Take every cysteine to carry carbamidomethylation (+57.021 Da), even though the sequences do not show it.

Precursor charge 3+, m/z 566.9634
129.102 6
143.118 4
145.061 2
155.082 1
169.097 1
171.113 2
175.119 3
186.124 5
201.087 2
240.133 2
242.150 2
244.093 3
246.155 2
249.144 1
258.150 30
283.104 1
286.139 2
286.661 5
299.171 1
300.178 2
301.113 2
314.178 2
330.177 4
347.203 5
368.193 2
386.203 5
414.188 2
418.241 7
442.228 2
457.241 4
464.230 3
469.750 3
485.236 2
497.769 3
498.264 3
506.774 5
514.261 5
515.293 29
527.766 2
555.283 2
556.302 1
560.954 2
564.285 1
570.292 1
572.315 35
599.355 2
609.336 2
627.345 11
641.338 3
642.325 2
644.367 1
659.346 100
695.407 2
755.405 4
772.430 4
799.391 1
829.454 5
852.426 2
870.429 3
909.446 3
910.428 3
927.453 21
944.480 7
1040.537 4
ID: GKAEAGLQDGISGPATAR
How sure: 0.99
Next best: nothing close
Chemical formula: C70H119N23O26 | Bonds covered: 15 of 17
Marked peaks:
int(GL-28)	143.118
int(SG)	145.061
int(GP)	155.082
b2-17	169.097
int(GL)	171.113
y1	175.119
b2	186.124
int(AE)	201.087
b3-17	240.133
int(LQ)	242.150
int(QD)	244.093
y2	246.155
y5-18(2+)	249.144
y5(2+)	258.150
int(DGI)	286.139
y6(2+)	286.661
int(GLQ)	299.171
int(QDG)	301.113
b7(2+)	314.178
y7(2+)	330.177
y3	347.203
b4-18	368.193
b4	386.203
y4	418.241
b5	457.241
b10(2+)	464.230
y5-17	498.264
b6	514.261
y5	515.293
y11-18(2+)	527.766
y6-17	555.283
b12(2+)	564.285
y6	572.315
a7	599.355
b7-18	609.336
b7	627.345
y7-17	642.325
y7	659.346
b8	755.405
y8	772.430
y9	829.454
b9-18	852.426
b9	870.429
b10-18	909.446
b10-17	910.428
b10	927.453
y10	944.480
b11	1040.537

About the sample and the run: Sample details: run type: standard. Precursor fragmentation: HCD. Origin: chemical peptide synthesis.